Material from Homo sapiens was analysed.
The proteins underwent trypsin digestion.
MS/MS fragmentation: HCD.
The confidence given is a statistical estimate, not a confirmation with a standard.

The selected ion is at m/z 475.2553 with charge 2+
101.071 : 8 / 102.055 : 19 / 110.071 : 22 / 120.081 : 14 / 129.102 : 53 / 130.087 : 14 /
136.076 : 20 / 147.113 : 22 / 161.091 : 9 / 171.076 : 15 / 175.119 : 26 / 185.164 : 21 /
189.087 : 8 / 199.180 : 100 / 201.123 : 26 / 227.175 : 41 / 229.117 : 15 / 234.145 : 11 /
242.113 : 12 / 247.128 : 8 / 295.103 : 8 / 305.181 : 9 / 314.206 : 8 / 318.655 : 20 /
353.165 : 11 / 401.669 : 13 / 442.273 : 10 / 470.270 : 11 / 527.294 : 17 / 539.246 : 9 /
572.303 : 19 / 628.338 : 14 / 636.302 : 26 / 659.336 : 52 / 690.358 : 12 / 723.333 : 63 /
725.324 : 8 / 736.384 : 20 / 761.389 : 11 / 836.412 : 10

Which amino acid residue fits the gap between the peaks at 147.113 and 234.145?
The match is serine (S): gap 87.032, residue mass 87.032.

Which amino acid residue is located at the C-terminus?
K = lysine.

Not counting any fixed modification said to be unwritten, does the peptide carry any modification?
Yes, oxidation on M6.

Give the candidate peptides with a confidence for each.
#1 ILSPSM[+15.9949]ASK (secure, 99%)

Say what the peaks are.
129.102 = y1-H2O, 130.087 = y1-NH3, 147.113 = y1, 199.180 = a2, 201.123 = int(LS), 227.175 = b2, 234.145 = y2, 305.181 = y3, 314.206 = b3, 318.655 = y6++, 353.165 = y7-H2O++, 539.246 = y5, 572.303 = y6-CH4SO, 636.302 = y6, 659.336 = y7-CH4SO, 723.333 = y7, 836.412 = y8